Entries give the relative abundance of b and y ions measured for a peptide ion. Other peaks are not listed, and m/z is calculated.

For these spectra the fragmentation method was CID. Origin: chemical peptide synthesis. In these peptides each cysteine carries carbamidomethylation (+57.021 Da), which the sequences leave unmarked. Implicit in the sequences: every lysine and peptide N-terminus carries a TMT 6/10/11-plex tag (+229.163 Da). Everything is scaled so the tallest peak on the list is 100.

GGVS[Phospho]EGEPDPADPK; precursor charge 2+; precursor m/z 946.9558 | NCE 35
344.213=4 <b2+>
376.276=32 <y1+>
443.282=2 <b3+>
473.328=98 <y2+>
549.287=3 <y8++>
577.798=2 <y9++>
588.355=9 <y3+>
610.280=6 <b4+>
642.319=3 <y10++>
659.393=7 <y4+>
725.819=2 <y11++>
739.323=5 <b5+>
756.445=42 <y5+>
775.353=7 <y12++>
796.344=9 <b6+>
803.864=15 <y13++>
871.472=15 <y6+>
925.387=100 <b7+>
968.525=14 <y7+>
1022.439=2 <b8+>
1097.568=4 <y8+>
1137.466=25 <b9+>
1154.589=17 <y9+>
1234.519=3 <b10+>
1283.632=8 <y10+>
1305.556=6 <b11+>
1420.583=41 <b12+>
1450.630=1 <y11+>
1517.636=5 <b13+>
1549.698=3 <y12+>

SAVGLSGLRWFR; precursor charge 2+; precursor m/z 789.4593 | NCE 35
317.202=14 <b1+>
322.187=6 <y2+>
388.239=25 <b2+>
487.308=39 <b3+>
508.267=39 <y3+>
535.830=28 <b9++>
544.329=33 <b4+>
546.309=6 <y9++>
595.843=14 <y10++>
628.869=11 <b10++>
631.362=19 <y11++>
657.413=31 <b5+>
664.368=19 <y4+>
702.404=100 <b11++>
744.445=47 <b6+>
777.452=11 <y5+>
801.467=11 <b7+>
834.473=14 <y6+>
914.551=14 <b8+>
921.505=17 <y7+>
1034.589=14 <y8+>
1070.652=31 <b9+>
1091.611=17 <y9+>
1190.679=11 <y10+>
1256.731=8 <b10+>
1261.716=6 <y11+>
1403.800=50 <b11+>

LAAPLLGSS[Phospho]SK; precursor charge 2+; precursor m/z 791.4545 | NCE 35
343.254=30 <b1+>
376.276=24 <y1+>
387.683=1 <y5++>
414.291=54 <b2+>
463.308=61 <y2+>
485.328=100 <b3+>
500.768=2 <y7++>
549.294=1 <y8++>
582.381=4 <b4+>
584.812=2 <y9++>
620.331=9 <y10++>
630.306=7 <y3+>
695.465=35 <b5+>
717.338=6 <y4+>
774.360=29 <y5+>
808.549=42 <b6+>
865.571=12 <b7+>
887.444=11 <y6+>
952.603=10 <b8+>
1000.528=32 <y7+>
1097.581=49 <y8+>
1168.618=10 <y9+>
1206.633=8 <b10+>
1239.655=17 <y10+>

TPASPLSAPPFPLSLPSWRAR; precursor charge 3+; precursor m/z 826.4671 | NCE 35
331.218=11 <b1+>
386.714=2 <y6++>
486.772=2 <y8++>
499.308=3 <b3+>
586.340=13 <b4+>
588.336=2 <y4+>
591.841=11 <y10++>
665.375=2 <y11++>
675.369=1 <y5+>
713.901=3 <y12++>
762.428=28 <y13++>
772.421=9 <y6+>
796.477=5 <b6+>
797.946=5 <y14++>
841.462=5 <y15++>
883.509=8 <b7+>
885.505=2 <y7+>
898.004=2 <y16++>
946.531=17 <y17++>
954.546=26 <b8+>
972.537=3 <y8+>
990.047=3 <y18++>
1025.565=3 <y19++>
1051.599=1 <b9+>
1074.092=100 <y20++>
1085.621=1 <y9+>
1116.623=3 <b19++>
1152.141=6 <b20++>
1182.674=7 <y10+>
1295.720=4 <b11+>
1426.795=3 <y12+>
1523.848=2 <y13+>

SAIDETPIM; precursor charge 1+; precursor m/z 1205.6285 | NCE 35
360.195=2 <y3+>
388.239=6 <b2+>
501.323=11 <b3+>
616.350=70 <b4+>
745.393=53 <b5+>
818.396=18 <y7+>
846.441=100 <b6+>
943.493=6 <b7+>
1056.578=45 <b8+>

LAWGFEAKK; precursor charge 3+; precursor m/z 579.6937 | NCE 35
343.254=36 <b1+>
367.270=5 <y2++>
376.276=26 <y1+>
414.291=41 <b2+>
467.310=17 <y4++>
540.845=15 <y5++>
569.355=53 <y6++>
600.371=14 <b3+>
657.392=11 <b4+>
662.395=80 <y7++>
681.403=29 <b8++>
697.913=100 <y8++>
733.534=7 <y2+>
804.461=20 <b5+>
933.503=30 <b6+>
1004.540=5 <b7+>
1080.682=1 <y5+>
1137.703=4 <y6+>

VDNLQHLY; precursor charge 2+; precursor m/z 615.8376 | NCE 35
295.165=2 <y2+>
432.224=10 <y3+>
444.266=7 <b2+>
468.759=100 <b6++>
525.301=79 <b7++>
558.308=4 <b3+>
671.393=5 <b4+>
787.410=4 <y6+>
799.451=44 <b5+>
936.510=8 <b6+>

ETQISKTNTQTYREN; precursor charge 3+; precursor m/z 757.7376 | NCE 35
359.213=26 <b1+>
418.204=6 <y3+>
460.260=17 <b2+>
513.236=9 <y8++>
563.760=6 <y9++>
573.350=83 <b6++>
581.268=11 <y4+>
588.319=54 <b3+>
623.874=49 <b7++>
680.895=100 <b8++>
682.315=17 <y5+>
701.403=49 <b4+>
731.419=83 <b9++>
742.389=17 <y10++>
785.905=43 <y11++>
788.435=14 <b5+>
795.449=49 <b10++>
810.374=11 <y6+>
842.447=17 <y12++>
845.972=71 <b11++>
906.476=17 <y13++>
911.422=11 <y7+>
927.504=37 <b12++>
957.000=66 <y14++>
1005.555=3 <b13++>
1025.465=9 <y8+>
1126.512=11 <y9+>
1360.784=3 <b8+>